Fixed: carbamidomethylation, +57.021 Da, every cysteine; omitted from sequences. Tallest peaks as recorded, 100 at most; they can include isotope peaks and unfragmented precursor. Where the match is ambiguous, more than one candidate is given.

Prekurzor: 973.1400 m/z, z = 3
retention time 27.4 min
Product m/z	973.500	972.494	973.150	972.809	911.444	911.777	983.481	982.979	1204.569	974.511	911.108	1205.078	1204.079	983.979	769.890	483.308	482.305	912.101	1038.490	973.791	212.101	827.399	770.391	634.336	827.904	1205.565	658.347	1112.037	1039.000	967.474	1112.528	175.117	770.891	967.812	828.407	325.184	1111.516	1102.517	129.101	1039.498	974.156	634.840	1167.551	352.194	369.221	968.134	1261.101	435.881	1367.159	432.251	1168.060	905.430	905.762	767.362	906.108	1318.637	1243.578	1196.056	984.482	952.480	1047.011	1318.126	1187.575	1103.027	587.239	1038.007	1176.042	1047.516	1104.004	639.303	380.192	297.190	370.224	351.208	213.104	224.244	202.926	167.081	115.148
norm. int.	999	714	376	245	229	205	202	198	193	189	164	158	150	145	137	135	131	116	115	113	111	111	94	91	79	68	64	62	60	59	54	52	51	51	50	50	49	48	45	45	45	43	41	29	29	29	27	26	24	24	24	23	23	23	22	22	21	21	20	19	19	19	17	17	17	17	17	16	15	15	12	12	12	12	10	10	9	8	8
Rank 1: GKPNIGQ(deam)EQPVDDAAEVPQREPEKER
Match confidence: low, 40%
Not ruled out: GKPNIGQEQPVDDAAEVPQREPEKER as its M+1 isotope - very low, 30%; GKPN(deam)IGQEQPVDDAAEVPQREPEKER - very low, 15%
Species: Homo sapiens
Peak annotations, taking the likeliest candidate: 175.117: y1 +R | 432.251: y3 +KE | 658.347: y5 +PE | 634.336: y10 2+ | 769.890: y13 2+ +AAE | 827.399: y14 2+ +D | 982.979: y17 2+ +PVD | 1047.011: y18 2+ +Q | 1111.516: y19 2+ +E | 1176.042: y20 2+ +Q(deam) | 1261.101: y22 2+ +IG | 1318.126: y23 2+ +N | 1243.578: b23 2+ | 1038.007: y18-H2O 2+ | 1038.490: y18-NH3 2+ | 1102.517: y19-H2O 2+ | 1167.551: y20-NH3 2+ | 1196.056: y21-NH3 2+ | 380.192: b4-NH3 | 967.474: parent-NH3 3+ | 212.101: int. PN | 325.184: int. PNI | 213.104: int. PN isotope | 634.840: y10 2+ isotope | 770.391: y13 2+ isotope | 770.891: y13 2+ 2nd isotope | 827.904: y14 2+ isotope | 828.407: y14 2+ 2nd isotope | 967.812: parent-NH3 3+ isotope | 983.481: y17 2+ isotope | 983.979: y17 2+ 2nd isotope | 984.482: y17 2+ 3rd isotope | 1039.000: y18-NH3 2+ isotope | 1039.498: y18-NH3 2+ 2nd isotope | 1047.516: y18 2+ isotope | 1103.027: y19-H2O 2+ isotope | 1168.060: y20-NH3 2+ isotope | 1318.637: y23 2+ isotope

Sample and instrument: The sample was taken from Homo sapiens. The sample was digested using trypsin. Which fragmentation method? HCD.